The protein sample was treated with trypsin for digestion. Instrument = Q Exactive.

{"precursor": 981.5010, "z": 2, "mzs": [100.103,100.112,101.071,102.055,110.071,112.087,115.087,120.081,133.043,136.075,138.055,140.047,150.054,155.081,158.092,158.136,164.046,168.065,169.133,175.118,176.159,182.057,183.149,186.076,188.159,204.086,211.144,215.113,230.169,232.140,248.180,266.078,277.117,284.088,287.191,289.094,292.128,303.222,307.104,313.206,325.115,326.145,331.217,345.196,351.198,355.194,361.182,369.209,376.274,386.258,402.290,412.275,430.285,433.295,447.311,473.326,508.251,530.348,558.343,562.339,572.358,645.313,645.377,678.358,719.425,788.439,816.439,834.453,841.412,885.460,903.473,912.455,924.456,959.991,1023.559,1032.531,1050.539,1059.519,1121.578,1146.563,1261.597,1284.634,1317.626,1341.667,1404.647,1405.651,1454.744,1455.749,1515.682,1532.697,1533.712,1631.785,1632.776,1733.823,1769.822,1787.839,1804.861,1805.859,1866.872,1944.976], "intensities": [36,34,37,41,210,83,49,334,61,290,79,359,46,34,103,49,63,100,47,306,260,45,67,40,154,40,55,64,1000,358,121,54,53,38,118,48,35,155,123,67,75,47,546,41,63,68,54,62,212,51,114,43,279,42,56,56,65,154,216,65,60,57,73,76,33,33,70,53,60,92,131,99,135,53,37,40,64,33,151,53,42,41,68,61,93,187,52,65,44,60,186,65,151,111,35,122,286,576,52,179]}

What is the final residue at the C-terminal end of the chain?
R, that is, arginine.

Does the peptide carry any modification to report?
Yes. Modification entry: a TMT 6/10/11-plex tag on the N-terminus.

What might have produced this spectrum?
(tmt)-TVQSGNSFAYGLFEGR
Posterior probability: 99%
Alternatives: none

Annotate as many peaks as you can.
{"175.118": "y1 +R", "232.140": "y2 +G", "361.182": "y3 +E", "508.251": "y4 +F", "678.358": "y6 +GL", "841.412": "y7 +Y", "912.455": "y8 +A", "1059.519": "y9 +F", "1146.563": "y10 +S", "1317.626": "y12 +GN", "1404.647": "y13 +S", "1532.697": "y14 +Q", "1631.785": "y15 +V", "331.217": "b1 +(tmt)-T", "430.285": "b2 +V", "558.343": "b3 +Q", "645.377": "b4 +S", "816.439": "b6 +GN", "903.473": "b7 +S", "1050.539": "b8 +F", "1121.578": "b9 +A", "1284.634": "b10 +Y", "1341.667": "b11 +G", "1454.744": "b12 +L", "158.092": "y1-NH3", "215.113": "y2-NH3", "1515.682": "y14-NH3", "412.275": "b2-H2O", "885.460": "b7-H2O", "1032.531": "b8-H2O", "303.222": "a1", "402.290": "a2", "530.348": "a3", "788.439": "a6", "292.128": "int(AYG)", "101.071": "immonium Q", "102.055": "immonium E", "112.087": "immonium R-NH3", "120.081": "immonium F", "136.075": "immonium Y", "230.169": "intact tag", "1455.749": "b12 isotope"}

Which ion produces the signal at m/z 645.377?
At m/z 645.377: b4, corresponding to the first 4 residues (TVQS), charge 1+.

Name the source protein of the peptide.
Multiple inositol polyphosphate phosphatase 1 (NEMVEDRAFT_v1g225729, A8DVK0), residues 146 to 161.

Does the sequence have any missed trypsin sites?
The peptide contains none.